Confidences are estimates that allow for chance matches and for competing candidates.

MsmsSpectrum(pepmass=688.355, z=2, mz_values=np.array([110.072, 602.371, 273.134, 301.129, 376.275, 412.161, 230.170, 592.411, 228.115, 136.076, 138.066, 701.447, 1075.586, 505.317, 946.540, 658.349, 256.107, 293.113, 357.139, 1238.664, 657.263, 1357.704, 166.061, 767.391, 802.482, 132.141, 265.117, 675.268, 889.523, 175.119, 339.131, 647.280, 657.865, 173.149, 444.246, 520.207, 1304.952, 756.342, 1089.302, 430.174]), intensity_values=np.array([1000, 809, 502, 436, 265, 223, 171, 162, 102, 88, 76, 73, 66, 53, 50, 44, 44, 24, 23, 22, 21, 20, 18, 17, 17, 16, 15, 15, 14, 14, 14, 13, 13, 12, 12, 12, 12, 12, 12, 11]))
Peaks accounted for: y1 +K(+229.16) at 376.275; y2 +E at 505.317; y3 +P at 602.371; y4 +V at 701.447; y5 +T at 802.482; y6 +S at 889.523; y7 +G at 946.540; y8 +E at 1075.586; y9 +Y at 1238.664; b2 +HY at 301.129; b3 +E at 430.174; b6 +GST at 675.268; b3-H2O at 412.161; b6-H2O at 657.263; b7-H2O at 756.342; a2 at 273.134; a6 at 647.280; int YE-CO at 265.117; int YE at 293.113; H immonium at 110.072; Y immonium at 136.076; whole tag at 230.170
Candidate sequences:
* HYEGSTVPEK(+229.16), confident, 99%
Modifications: a TMT 6/10/11-plex tag on K10
Calculated mass: 1374.6982 Da
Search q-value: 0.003
Source protein: Haptoglobin (HP, P00738)
Location: 312-321
Protein's organism: Homo sapiens
Order not fixed by the main ion series: none

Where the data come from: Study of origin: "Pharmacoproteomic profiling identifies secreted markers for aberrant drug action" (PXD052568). Origin (species): Homo sapiens. Conditions of this sample: strain: HepaRG. Digestion protease: trypsin.